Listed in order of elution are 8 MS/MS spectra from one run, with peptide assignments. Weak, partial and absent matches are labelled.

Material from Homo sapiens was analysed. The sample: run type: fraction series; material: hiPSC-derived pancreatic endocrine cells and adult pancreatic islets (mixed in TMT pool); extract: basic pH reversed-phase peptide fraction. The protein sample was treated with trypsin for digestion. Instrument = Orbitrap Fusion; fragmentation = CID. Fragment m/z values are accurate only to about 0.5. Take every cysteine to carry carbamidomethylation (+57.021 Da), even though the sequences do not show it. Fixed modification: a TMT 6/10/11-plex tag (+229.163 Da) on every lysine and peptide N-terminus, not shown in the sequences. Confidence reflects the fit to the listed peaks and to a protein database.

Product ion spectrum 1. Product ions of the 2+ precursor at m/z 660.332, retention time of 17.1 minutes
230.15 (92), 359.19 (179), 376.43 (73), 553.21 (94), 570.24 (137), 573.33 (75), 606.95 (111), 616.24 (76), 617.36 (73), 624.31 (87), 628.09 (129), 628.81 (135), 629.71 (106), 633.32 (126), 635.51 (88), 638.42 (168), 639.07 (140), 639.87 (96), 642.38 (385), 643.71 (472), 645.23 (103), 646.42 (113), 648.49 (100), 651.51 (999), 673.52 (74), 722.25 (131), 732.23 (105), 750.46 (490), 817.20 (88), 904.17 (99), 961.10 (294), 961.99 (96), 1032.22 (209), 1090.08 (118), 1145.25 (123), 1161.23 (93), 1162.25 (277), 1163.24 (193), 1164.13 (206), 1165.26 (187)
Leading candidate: EGSSCPGQLR - firm
Share of listed intensity explained: 42%
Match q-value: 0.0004
Identified fragments:
230.15 92 n/a
359.19 179 b1
376.43 73 n/a
553.21 94 y5-NH3
570.24 137 y5
573.33 75 n/a
606.95 111 n/a
616.24 76 n/a
617.36 73 n/a
624.31 87 n/a
628.09 129 n/a
628.81 135 n/a
629.71 106 n/a
633.32 126 n/a
635.51 88 n/a
638.42 168 n/a
639.07 140 n/a
639.87 96 n/a
642.38 385 n/a
643.71 472 n/a
645.23 103 n/a
646.42 113 n/a
648.49 100 n/a
651.51 999 precursor-H2O++
673.52 74 n/a
722.25 131 n/a
732.23 105 b5-H2O
750.46 490 b5
817.20 88 y7
904.17 99 b7 or y8
961.10 294 y9
961.99 96 y9 M+1
1032.22 209 b8
1090.08 118 n/a
1145.25 123 b9
1161.23 93 n/a
1162.25 277 n/a
1163.24 193 n/a
1164.13 206 n/a
1165.26 187 n/a

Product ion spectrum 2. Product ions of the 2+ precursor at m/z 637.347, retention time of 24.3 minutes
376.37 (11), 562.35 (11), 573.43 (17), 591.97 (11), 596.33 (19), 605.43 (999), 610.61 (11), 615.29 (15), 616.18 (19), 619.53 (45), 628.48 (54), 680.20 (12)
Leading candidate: TYGEM[+15.9949]AK - good
Share of listed intensity explained: 4%
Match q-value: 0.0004
Identified fragments:
376.37 11 n/a
562.35 11 n/a
573.43 17 n/a
591.97 11 n/a
596.33 19 n/a
605.43 999 n/a
610.61 11 n/a
615.29 15 n/a
616.18 19 n/a
619.53 45 n/a
628.48 54 precursor-H2O++
680.20 12 n/a

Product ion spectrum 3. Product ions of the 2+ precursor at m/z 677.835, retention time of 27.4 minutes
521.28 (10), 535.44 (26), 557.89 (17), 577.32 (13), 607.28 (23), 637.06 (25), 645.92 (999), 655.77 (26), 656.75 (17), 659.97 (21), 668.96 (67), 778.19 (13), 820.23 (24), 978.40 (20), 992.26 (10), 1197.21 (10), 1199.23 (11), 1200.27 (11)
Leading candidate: QSLM[+15.9949]EMQSR - fair or QSLMEM[+15.9949]QSR - speculative
Identified fragments (first sequence):
521.28 10 n/a
535.44 26 n/a
557.89 17 n/a
577.32 13 n/a
607.28 23 n/a
637.06 25 n/a
645.92 999 n/a
655.77 26 n/a
656.75 17 n/a
659.97 21 n/a
668.96 67 precursor-H2O++
778.19 13 n/a
820.23 24 n/a
978.40 20 n/a
992.26 10 n/a
1197.21 10 n/a
1199.23 11 n/a
1200.27 11 n/a

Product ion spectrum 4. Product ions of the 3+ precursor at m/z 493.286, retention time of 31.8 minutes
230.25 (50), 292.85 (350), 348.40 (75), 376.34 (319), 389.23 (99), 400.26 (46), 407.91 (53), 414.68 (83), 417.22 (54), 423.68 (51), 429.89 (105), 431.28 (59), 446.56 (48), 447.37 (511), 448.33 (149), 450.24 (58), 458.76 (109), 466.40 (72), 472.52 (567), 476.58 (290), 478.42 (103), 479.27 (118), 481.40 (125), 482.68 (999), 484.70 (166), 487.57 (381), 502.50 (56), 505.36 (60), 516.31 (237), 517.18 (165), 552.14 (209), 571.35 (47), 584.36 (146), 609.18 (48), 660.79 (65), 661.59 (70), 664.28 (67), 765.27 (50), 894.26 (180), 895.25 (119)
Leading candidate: QNLQM[+15.9949]EIK - good
Share of listed intensity explained: 32%
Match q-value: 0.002
Identified fragments:
230.25 50 n/a
292.85 350 n/a
348.40 75 b4-H2O++
376.34 319 y1
389.23 99 n/a
400.26 46 n/a
407.91 53 n/a
414.68 83 n/a
417.22 54 n/a
423.68 51 n/a
429.89 105 n/a
431.28 59 n/a
446.56 48 n/a
447.37 511 y5++
448.33 149 n/a
450.24 58 n/a
458.76 109 n/a
466.40 72 n/a
472.52 567 b2
476.58 290 n/a
478.42 103 n/a
479.27 118 n/a
481.40 125 n/a
482.68 999 n/a
484.70 166 n/a
487.57 381 precursor-H2O+++
502.50 56 n/a
505.36 60 n/a
516.31 237 n/a
517.18 165 n/a
552.14 209 b7++ or y7-H2O++
571.35 47 n/a
584.36 146 n/a
609.18 48 n/a
660.79 65 n/a
661.59 70 n/a
664.28 67 n/a
765.27 50 y4
894.26 180 n/a
895.25 119 n/a

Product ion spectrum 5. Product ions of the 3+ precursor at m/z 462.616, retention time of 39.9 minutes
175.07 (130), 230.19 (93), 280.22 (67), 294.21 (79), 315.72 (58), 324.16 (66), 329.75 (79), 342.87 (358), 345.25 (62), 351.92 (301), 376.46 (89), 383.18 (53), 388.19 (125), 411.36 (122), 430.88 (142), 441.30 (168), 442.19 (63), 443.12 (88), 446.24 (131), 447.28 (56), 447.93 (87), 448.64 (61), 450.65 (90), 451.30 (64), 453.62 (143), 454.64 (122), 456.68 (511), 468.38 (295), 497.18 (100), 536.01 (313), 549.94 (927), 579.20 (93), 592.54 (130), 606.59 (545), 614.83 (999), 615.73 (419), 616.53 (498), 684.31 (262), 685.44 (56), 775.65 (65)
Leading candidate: KAYNYIR - firm
Share of listed intensity explained: 34%
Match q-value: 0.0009
Identified fragments:
175.07 130 y1
230.19 93 n/a
280.22 67 n/a
294.21 79 b1++
315.72 58 n/a
324.16 66 n/a
329.75 79 b2++
342.87 358 n/a
345.25 62 n/a
351.92 301 n/a
376.46 89 n/a
383.18 53 n/a
388.19 125 n/a
411.36 122 b3++
430.88 142 n/a
441.30 168 n/a
442.19 63 n/a
443.12 88 n/a
446.24 131 n/a
447.28 56 n/a
447.93 87 n/a
448.64 61 n/a
450.65 90 n/a
451.30 64 y3
453.62 143 n/a
454.64 122 n/a
456.68 511 precursor-H2O+++
468.38 295 b4++
497.18 100 n/a
536.01 313 n/a
549.94 927 b5++
579.20 93 n/a
592.54 130 n/a
606.59 545 b6++
614.83 999 n/a
615.73 419 n/a
616.53 498 n/a
684.31 262 n/a
685.44 56 n/a
775.65 65 n/a

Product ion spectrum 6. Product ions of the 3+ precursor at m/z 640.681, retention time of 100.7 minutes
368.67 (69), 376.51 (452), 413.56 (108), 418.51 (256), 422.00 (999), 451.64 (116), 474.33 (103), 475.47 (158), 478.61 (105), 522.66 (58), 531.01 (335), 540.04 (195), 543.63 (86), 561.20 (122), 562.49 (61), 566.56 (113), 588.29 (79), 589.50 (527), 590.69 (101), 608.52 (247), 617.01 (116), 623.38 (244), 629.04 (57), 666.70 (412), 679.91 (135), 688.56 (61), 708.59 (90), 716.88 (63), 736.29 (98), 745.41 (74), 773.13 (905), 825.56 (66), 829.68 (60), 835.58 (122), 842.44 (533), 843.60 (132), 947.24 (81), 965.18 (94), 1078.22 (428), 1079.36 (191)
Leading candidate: DSQQFHLVPVHLDR - tentative
Identified fragments:
368.67 69 y6++
376.51 452 n/a
413.56 108 n/a
418.51 256 y7++
422.00 999 n/a
451.64 116 n/a
474.33 103 n/a
475.47 158 n/a
478.61 105 n/a
522.66 58 n/a
531.01 335 n/a
540.04 195 n/a
543.63 86 y9++ or b7++
561.20 122 n/a
562.49 61 n/a
566.56 113 n/a
588.29 79 n/a
589.50 527 n/a
590.69 101 n/a
608.52 247 n/a
617.01 116 y10++
623.38 244 n/a
629.04 57 n/a
666.70 412 n/a
679.91 135 n/a
688.56 61 b4
708.59 90 n/a
716.88 63 n/a
736.29 98 y6 or y12-H2O++
745.41 74 n/a
773.13 905 n/a
825.56 66 n/a
829.68 60 n/a
835.58 122 y7 or b5
842.44 533 n/a
843.60 132 n/a
947.24 81 n/a
965.18 94 n/a
1078.22 428 n/a
1079.36 191 n/a

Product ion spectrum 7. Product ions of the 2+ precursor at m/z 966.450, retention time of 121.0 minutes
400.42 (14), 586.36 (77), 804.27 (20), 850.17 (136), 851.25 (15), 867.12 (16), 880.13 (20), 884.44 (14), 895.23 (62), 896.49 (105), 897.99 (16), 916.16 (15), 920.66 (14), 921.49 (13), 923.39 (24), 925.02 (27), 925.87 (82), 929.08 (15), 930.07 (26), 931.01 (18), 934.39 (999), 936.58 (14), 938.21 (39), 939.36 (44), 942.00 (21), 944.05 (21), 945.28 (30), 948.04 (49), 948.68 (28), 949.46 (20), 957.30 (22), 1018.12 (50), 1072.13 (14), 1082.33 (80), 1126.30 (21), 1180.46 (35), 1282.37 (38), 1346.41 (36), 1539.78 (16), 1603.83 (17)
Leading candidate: VAADM[+15.9949]FSDGNFNWGR - good
Share of listed intensity explained: 18%
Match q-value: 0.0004
Identified fragments:
400.42 14 n/a
586.36 77 b4
804.27 20 n/a
850.17 136 y7
851.25 15 y7 M+1
867.12 16 n/a
880.13 20 b6
884.44 14 n/a
895.23 62 n/a
896.49 105 n/a
897.99 16 n/a
916.16 15 n/a
920.66 14 n/a
921.49 13 n/a
923.39 24 n/a
925.02 27 n/a
925.87 82 n/a
929.08 15 n/a
930.07 26 n/a
931.01 18 n/a
934.39 999 n/a
936.58 14 n/a
938.21 39 n/a
939.36 44 a7
942.00 21 n/a
944.05 21 n/a
945.28 30 n/a
948.04 49 n/a
948.68 28 n/a
949.46 20 n/a
957.30 22 precursor-H2O++
1018.12 50 n/a
1072.13 14 n/a
1082.33 80 b8
1126.30 21 n/a
1180.46 35 n/a
1282.37 38 n/a
1346.41 36 y11
1539.78 16 n/a
1603.83 17 n/a

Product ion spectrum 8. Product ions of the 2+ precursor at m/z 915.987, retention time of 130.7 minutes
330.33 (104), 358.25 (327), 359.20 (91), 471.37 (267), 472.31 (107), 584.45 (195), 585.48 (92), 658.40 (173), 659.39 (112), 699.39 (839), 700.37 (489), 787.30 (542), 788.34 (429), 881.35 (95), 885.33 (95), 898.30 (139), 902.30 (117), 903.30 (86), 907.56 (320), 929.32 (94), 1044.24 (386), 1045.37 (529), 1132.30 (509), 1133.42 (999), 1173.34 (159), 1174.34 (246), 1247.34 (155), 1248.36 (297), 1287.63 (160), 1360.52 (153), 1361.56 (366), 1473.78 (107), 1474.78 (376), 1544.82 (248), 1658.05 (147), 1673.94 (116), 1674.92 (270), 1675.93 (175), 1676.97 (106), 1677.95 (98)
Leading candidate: QILDTEDELQELR - firm
Share of listed intensity explained: 49%
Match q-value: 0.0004
Identified fragments:
330.33 104 a1
358.25 327 b1
359.20 91 b1 M+1
471.37 267 b2
472.31 107 b2 M+1
584.45 195 b3
585.48 92 b3 M+1
658.40 173 y5
659.39 112 n/a
699.39 839 b4
700.37 489 b4 M+1
787.30 542 y6
788.34 429 n/a
881.35 95 n/a
885.33 95 y7-NH3
898.30 139 n/a
902.30 117 y7
903.30 86 y7 M+1
907.56 320 n/a
929.32 94 b6
1044.24 386 b7
1045.37 529 n/a
1132.30 509 y9
1133.42 999 n/a
1173.34 159 b8
1174.34 246 n/a
1247.34 155 y10
1248.36 297 n/a
1287.63 160 n/a
1360.52 153 y11
1361.56 366 n/a
1473.78 107 y12
1474.78 376 n/a
1544.82 248 n/a
1658.05 147 n/a
1673.94 116 n/a
1674.92 270 n/a
1675.93 175 n/a
1676.97 106 n/a
1677.95 98 n/a